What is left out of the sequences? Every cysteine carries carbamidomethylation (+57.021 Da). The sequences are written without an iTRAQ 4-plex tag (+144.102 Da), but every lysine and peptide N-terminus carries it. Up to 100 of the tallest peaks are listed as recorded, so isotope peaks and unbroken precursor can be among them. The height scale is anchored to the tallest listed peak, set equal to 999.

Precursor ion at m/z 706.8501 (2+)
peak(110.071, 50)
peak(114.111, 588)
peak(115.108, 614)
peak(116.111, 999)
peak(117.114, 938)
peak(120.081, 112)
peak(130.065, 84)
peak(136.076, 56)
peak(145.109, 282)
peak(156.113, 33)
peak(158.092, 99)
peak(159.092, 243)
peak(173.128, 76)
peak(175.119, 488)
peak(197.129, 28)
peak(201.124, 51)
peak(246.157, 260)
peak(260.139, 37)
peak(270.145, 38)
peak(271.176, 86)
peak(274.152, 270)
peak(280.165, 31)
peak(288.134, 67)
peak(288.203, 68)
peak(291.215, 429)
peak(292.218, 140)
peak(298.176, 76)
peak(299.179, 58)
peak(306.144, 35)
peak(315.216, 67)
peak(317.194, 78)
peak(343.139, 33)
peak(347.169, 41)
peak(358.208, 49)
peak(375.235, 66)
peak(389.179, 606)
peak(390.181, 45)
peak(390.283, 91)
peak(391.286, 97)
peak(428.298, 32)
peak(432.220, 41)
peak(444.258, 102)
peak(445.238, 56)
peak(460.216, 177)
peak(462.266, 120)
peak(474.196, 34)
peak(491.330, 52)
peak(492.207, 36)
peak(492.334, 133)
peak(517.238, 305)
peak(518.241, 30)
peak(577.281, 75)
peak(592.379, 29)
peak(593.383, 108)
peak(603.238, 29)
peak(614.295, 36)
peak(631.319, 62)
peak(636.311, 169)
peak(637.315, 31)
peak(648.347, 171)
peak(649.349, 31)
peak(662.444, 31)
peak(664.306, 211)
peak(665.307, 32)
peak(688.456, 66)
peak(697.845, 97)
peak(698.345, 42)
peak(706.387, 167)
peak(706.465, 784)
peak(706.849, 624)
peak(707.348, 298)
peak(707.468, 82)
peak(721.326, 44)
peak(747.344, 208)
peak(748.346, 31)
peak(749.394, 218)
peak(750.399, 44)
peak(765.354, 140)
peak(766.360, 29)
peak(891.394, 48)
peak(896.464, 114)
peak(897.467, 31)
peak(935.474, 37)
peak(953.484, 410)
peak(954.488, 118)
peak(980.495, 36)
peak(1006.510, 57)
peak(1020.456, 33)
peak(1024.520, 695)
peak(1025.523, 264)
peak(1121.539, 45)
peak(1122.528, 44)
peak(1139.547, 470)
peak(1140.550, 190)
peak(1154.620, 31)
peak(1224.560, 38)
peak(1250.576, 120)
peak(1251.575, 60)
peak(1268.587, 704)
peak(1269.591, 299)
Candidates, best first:
- EDAGFTWSSLR 0.99
PTMs: only the fixed ones
Formula: C60[13C]3H93N16[15N]O20
Theoretical neutral mass: 1411.6854 Da
Error: +0.2 ppm
Intensity explained: 72%
Bond coverage: 10 of 10
Protein: Lactotransferrin (Ltf, P08071)
Taxon: Mus musculus
Order not shown by the fragments: none
Fragment assignments: 114.11 -> tag reporter | 115.11 -> tag reporter | 116.11 -> tag reporter | 117.11 -> tag reporter | 120.08 -> immonium F | 145.11 -> whole tag | 158.09 -> y1-NH3 | 159.09 -> immonium W | 173.13 -> internal SL-CO | 175.12 -> y1 | 201.12 -> internal SL | 246.16 -> a1 | 260.14 -> internal TW-CO | 271.18 -> y2-NH3 | 274.15 -> b1 | 288.13 -> internal TW | 288.20 -> y2 | 306.14 -> internal GFT | 358.21 -> y3-NH3 | 375.24 -> y3 | 389.18 -> b2 | 390.18 -> b2+i | 432.22 -> a3 | 444.26 -> y4-H2O | 445.24 -> y4-NH3 | 460.22 -> b3 | 462.27 -> y4 | 517.24 -> b4 | 518.24 -> b4+i | 631.32 -> y5-NH3 | 636.31 -> a5 | 637.32 -> a5+i | 648.35 -> y5 | 649.35 -> y5+i | 664.31 -> b5 | 665.31 -> b5+i | 697.85 -> prec-H2O^2 | 698.35 -> prec-H2O^2+i | 706.85 -> prec^2 | 707.35 -> prec^2+i | 747.34 -> b6-H2O | 748.35 -> b6-H2O+i | 749.39 -> y6 | 750.40 -> y6+i | 765.35 -> b6 | 766.36 -> b6+i | 896.46 -> y7 | 897.47 -> y7+i | 935.47 -> y8-H2O | 953.48 -> y8 | 954.49 -> y8+i | 1006.51 -> y9-H2O | 1020.46 -> b8-H2O | 1024.52 -> y9 | 1025.52 -> y9+i | 1121.54 -> y10-H2O | 1122.53 -> y10-NH3 | 1139.55 -> y10 | 1140.55 -> y10+i

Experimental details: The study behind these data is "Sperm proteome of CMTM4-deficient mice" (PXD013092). The biological material was derived from Mus musculus. Recorded for this sample: material: sperm; itraq mix: Cmtm4 knockout and wild type. Enzyme used for proteolysis: trypsin. Acquisition instrument: Q Exactive.